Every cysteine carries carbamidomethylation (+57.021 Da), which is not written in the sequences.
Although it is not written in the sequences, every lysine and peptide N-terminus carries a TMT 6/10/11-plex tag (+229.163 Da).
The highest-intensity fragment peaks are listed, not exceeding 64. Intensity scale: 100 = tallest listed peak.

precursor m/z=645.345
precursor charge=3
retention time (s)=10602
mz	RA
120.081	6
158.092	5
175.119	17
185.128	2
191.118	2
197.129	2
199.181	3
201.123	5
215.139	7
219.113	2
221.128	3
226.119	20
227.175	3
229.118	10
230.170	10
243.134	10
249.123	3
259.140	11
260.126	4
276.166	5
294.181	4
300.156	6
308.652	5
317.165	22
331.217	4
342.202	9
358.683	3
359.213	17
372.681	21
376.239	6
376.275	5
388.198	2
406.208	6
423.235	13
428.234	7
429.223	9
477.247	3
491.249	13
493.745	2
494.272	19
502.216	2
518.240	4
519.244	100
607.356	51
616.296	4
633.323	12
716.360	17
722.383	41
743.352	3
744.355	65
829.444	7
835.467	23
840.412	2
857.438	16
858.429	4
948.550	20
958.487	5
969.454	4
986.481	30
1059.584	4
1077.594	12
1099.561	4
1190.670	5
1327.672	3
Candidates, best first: {"ECPQLELLDLAFTR": 0.99}
Mods: only the fixed ones | Matched intensity: 84% | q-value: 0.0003 | Protein match: CD180 antigen (CD180, Q99467) | Location: 418-431 | Taxon: Homo sapiens
Fragment assignments: 120.08 = imm(F), 158.09 = y1-17, 175.12 = y1, 185.13 = LA internal, 191.12 = AF-28 internal, 199.18 = LL-28 internal, 201.12 = LD-28 internal, 215.14 = LE-28 internal, 219.11 = AF internal, 221.13 = FT-28 internal, 226.12 = PQ internal, 227.18 = LL internal, 229.12 = LD internal, 230.17 = tag ion, 243.13 = LE internal, 249.12 = FT internal, 259.14 = y2-17, 276.17 = y2, 300.16 = DLA internal, 331.22 = a1, 342.20 = LLD internal, 359.21 = b1, 406.21 = y3-17, 423.24 = y3, 477.25 = y4-17, 491.25 = a2, 494.27 = y4, 519.24 = b2, 607.36 = y5, 616.30 = b3, 716.36 = a4, 722.38 = y6, 744.36 = b4, 829.44 = a5, 835.47 = y7, 840.41 = b5-17, 857.44 = b5, 948.55 = y8, 958.49 = a6, 969.45 = b6-17, 986.48 = b6, 1059.58 = y9-18, 1077.59 = y9, 1099.56 = b7, 1190.67 = y10, 1327.67 = b9

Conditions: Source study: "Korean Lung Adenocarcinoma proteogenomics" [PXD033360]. Sample organism: Homo sapiens. The enzyme used for digestion was trypsin. Instrument = Q Exactive; fragmentation = HCD.